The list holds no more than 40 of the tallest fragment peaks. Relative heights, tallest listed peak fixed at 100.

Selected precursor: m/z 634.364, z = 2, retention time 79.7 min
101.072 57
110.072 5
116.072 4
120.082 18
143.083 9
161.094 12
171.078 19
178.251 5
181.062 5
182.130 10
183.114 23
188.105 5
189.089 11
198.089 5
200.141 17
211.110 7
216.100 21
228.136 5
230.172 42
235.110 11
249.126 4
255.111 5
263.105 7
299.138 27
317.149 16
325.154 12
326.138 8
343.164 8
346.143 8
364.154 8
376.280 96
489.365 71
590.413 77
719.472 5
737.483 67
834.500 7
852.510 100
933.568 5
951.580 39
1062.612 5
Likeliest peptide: TSQVDFTLK(tmt) (99%)
Molecular formula: C54[13C]4H95N12[15N]O18
Share of listed intensity explained: 89%
Bonds covered: 7 of 8
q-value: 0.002
Source protein: Putative cell wall binding repeat 2-containing protein (Dhaf_4483, B8FWI6)
Position in protein: 613-621
Organism: Desulfitobacterium hafniense
Annotation: y1 at 376.280 | y2 at 489.365 | y3 at 590.413 | y4 at 737.483 | y5 at 852.510 | y6 at 951.580 | b2 at 189.089 | b3 at 317.149 | y4-H2O at 719.472 | y5-H2O at 834.500 | y6-H2O at 933.568 | y7-NH3 at 1062.612 | b2-H2O at 171.078 | b3-H2O at 299.138 | a2 at 161.094 | int(SQ-CO) at 188.105 | int(SQ-H2O) at 198.089 | int(QV-CO) at 200.141 | int(SQ) at 216.100 | int(QV) at 228.136 | int(DF-CO) at 235.110 | int(FT) at 249.126 | int(DF) at 263.105 | int(QVD) at 343.164 | int(DFT-H2O) at 346.143 | int(DFT) at 364.154 | Q immonium at 101.072 | F immonium at 120.082 | intact tag at 230.172

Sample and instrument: This one is from Desulfitobacterium hafniense DCB-2. Sample details: strain: DCB-2; material: cells; extract: OFF-Gel peptide fraction; fraction: 04. The peptides come from proteins digested with trypsin. Mass spectrometer: Orbitrap Fusion Lumos. Fragmentation method: HCD.